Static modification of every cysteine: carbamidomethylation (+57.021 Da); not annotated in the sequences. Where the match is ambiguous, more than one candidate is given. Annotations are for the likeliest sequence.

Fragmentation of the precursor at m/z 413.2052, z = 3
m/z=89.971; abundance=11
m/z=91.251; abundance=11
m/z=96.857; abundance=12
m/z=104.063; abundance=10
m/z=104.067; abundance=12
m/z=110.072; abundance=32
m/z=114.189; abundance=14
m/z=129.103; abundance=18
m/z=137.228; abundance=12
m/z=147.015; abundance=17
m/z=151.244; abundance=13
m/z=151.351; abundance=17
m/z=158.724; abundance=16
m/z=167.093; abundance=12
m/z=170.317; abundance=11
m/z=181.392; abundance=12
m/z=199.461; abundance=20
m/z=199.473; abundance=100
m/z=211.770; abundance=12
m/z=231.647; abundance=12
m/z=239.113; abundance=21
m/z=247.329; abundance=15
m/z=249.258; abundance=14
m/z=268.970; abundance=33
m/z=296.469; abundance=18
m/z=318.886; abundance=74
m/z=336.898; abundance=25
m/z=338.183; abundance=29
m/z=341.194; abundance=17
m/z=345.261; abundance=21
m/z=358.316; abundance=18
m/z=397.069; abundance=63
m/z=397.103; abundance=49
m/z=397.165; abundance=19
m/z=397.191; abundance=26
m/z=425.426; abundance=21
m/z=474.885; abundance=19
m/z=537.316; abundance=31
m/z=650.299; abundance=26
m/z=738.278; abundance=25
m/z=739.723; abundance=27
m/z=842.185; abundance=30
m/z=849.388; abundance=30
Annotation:
- 110.072: imm(H)
- 129.103: y1-H2O
- 239.113: b2
- 338.183: b3
- 341.194: y3
- 537.316: y5
ID: THVSEM(ox)PVGHK
Posterior probability: 90%
Molecular formula: C52H84N16O17S
Calculated mass: 1236.5921 Da
Cleavages seen: 4 of 10
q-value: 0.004
Source protein: ABC transporter, ATP-binding protein (FUT82_04210, A0A0B7GYK8)
Location: 155-165
Measured neutral mass: 1236.594 Da
Order not shown by the fragments: T1-H2, S4-M6, P7-V8, G9-K11

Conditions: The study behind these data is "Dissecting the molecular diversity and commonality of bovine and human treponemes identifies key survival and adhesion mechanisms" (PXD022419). Experimental condition: organism: Treponema phagedenis; material: cell pellet. Peptides were produced with trypsin as the protease. Instrument = Q Exactive.